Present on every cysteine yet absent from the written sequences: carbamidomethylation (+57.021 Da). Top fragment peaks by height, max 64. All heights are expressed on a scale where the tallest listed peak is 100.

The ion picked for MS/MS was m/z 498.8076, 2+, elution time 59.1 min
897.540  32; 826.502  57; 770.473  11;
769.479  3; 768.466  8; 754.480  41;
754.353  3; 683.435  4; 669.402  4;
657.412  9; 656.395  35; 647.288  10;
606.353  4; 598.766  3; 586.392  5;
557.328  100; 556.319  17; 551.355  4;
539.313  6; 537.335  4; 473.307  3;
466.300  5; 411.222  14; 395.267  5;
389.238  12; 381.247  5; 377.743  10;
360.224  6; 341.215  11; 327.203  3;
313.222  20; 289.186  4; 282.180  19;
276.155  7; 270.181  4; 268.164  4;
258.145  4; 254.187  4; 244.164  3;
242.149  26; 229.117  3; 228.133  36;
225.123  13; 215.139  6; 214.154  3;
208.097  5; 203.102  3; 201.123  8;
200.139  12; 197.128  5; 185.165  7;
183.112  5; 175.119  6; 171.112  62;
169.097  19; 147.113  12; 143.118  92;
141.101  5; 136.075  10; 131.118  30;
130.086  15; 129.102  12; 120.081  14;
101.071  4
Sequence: VAGIVPAIEK
Reliability: 99%
PTMs: none | Theoretical neutral mass: 995.6015 Da | Precursor error: -0.9 ppm | Matched intensity: 69% | Bond coverage: 9 of 9 | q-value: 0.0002 | Stretches of unproven order: none
Fragment assignments:
897.540  32 "y9"; 826.502  57 "y8"; 770.473  11 "n/a";
769.479  3 "y7"; 768.466  8 "n/a"; 754.480  41 "n/a";
754.353  3 "n/a"; 683.435  4 "n/a"; 669.402  4 "n/a";
657.412  9 "n/a"; 656.395  35 "y6"; 647.288  10 "n/a";
606.353  4 "n/a"; 598.766  3 "n/a"; 586.392  5 "n/a";
557.328  100 "y5"; 556.319  17 "n/a"; 551.355  4 "n/a";
539.313  6 "y5-H2O"; 537.335  4 "b6"; 473.307  3 "n/a";
466.300  5 "n/a"; 411.222  14 "internal PAIE"; 395.267  5 "n/a";
389.238  12 "y3"; 381.247  5 "internal IVPA"; 377.743  10 "n/a";
360.224  6 "n/a"; 341.215  11 "b4"; 327.203  3 "n/a";
313.222  20 "a4"; 289.186  4 "n/a"; 282.180  19 "internal PAI";
276.155  7 "y2"; 270.181  4 "internal GIV"; 268.164  4 "internal VPA";
258.145  4 "y2-H2O"; 254.187  4 "n/a"; 244.164  3 "n/a";
242.149  26 "internal AGI"; 229.117  3 "n/a"; 228.133  36 "b3";
225.123  13 "n/a"; 215.139  6 "n/a"; 214.154  3 "n/a";
208.097  5 "n/a"; 203.102  3 "n/a"; 201.123  8 "n/a";
200.139  12 "a3"; 197.128  5 "internal VP"; 185.165  7 "n/a";
183.112  5 "n/a"; 175.119  6 "n/a"; 171.112  62 "b2";
169.097  19 "internal PA"; 147.113  12 "y1"; 143.118  92 "a2";
141.101  5 "internal PA-CO"; 136.075  10 "n/a"; 131.118  30 "n/a";
130.086  15 "y1-NH3"; 129.102  12 "y1-H2O"; 120.081  14 "n/a";
101.071  4 "n/a"

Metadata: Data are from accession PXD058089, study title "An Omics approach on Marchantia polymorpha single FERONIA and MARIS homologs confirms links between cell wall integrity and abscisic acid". The biological source of the sample is Marchantia polymorpha. Conditions of this sample: run type: fraction series; material: thallus with rhizoids; pooled conditions: Tak-1, Tak-2, Mpfer-1, Mpmri-1; extract: strong cation exchange fractionation; fraction: SCX fraction 5. Proteolysis was carried out with trypsin. The instrument in this experiment was Q Exactive Plus; ions were fragmented by HCD.